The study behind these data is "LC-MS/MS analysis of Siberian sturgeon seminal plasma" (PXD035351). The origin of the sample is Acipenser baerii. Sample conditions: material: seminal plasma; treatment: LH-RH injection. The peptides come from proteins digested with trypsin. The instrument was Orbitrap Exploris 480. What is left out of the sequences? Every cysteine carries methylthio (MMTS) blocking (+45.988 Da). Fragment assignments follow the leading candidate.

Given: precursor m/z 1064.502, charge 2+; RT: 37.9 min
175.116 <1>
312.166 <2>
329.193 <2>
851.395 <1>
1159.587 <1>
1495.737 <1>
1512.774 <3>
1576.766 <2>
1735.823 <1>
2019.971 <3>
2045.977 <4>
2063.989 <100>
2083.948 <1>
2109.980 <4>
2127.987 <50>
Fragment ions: 175.116 -> y1 +R; 329.193 -> y3 +PG; 1159.587 -> y10; 1576.766 -> y14; 312.166 -> y3-17; 1512.774 -> y14-64; 2127.987 -> prec
Call: GTTYEGGM(+15.99)REPAIAYWPGR
Confidence: weak
Measured neutral mass: 2126.989 Da